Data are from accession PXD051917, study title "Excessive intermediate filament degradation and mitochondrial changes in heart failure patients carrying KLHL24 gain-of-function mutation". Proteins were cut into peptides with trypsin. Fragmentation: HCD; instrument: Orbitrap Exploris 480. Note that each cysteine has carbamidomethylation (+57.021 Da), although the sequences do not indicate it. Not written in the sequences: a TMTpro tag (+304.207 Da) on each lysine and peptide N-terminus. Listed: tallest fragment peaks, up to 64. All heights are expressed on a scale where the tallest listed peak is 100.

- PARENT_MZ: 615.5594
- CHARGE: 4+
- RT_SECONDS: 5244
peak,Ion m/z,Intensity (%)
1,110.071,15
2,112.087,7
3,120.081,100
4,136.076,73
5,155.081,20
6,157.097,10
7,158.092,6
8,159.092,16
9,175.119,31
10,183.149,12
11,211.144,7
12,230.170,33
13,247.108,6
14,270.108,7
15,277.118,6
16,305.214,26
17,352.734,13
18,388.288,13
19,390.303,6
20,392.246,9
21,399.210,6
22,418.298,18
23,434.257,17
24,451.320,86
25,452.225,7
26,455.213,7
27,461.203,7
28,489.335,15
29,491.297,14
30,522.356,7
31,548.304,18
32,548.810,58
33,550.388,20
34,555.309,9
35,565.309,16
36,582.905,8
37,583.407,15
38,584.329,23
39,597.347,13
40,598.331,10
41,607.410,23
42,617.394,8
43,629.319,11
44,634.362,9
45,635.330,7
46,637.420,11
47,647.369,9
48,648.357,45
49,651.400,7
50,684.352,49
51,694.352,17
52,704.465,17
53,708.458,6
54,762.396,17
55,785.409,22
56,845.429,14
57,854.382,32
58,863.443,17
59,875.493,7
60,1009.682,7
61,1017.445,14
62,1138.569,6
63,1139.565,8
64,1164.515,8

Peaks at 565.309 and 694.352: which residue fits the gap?
Gap: 129.043 | Match: glutamate (E) | Residue mass: 129.043

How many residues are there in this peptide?
Residues: 14.

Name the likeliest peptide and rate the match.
{"EDKDAQFYCELNYR": 0.99}

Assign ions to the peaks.
mz,ion
120.081,Imm-F
136.076,Imm-Y
548.810,b4^2
648.357,b6^2
854.382,y6
175.119,y1
305.214,intact tag
584.329,b5^2
694.352,y5
434.257,b1
565.309,y4
1017.445,y7
491.297,b3^2
1164.515,y8
452.225,y3
112.087,Imm-R-17
158.092,y1-17
Probably co-isolated: ENVDTFEASVK, charge 3, m/z 616.34; its peaks: y1 451.320, y2 550.388, y3 637.420, b3 647.369, y4 708.458, b4 762.396, b5 863.443